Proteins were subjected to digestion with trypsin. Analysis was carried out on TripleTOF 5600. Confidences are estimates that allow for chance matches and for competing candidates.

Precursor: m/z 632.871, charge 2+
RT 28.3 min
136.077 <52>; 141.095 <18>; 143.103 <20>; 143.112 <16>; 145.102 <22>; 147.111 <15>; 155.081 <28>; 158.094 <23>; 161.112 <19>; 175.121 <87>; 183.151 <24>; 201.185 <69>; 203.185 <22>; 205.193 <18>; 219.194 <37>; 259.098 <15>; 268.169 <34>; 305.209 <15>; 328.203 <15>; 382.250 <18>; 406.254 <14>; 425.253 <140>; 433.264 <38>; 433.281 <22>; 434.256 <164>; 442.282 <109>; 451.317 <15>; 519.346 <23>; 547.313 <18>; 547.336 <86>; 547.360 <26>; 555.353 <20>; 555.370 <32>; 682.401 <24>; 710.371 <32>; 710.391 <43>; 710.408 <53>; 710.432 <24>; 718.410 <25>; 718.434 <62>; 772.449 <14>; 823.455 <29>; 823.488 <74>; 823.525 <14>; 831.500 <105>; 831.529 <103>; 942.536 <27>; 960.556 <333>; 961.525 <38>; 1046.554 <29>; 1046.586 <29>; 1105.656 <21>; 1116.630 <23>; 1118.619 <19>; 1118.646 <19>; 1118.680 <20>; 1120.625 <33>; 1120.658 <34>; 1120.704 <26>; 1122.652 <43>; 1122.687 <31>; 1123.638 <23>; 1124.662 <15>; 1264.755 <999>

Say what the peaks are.
y1 (175.121) | y4 (442.282) | y5 (555.370) | y6 (718.434) | y7 (831.500) | b1 (434.256) | b2 (547.336) | b3 (710.408) | b4 (823.488) | y1-17 (158.094) | y3-17 (328.203) | y4-17 (425.253) | a1 (406.254) | a2 (519.346) | a3 (682.401) | int LPG (268.169) | imm(Y) (136.077)

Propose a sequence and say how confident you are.
[+304.2054]-ELYLPGLR
Estimated probability: 99%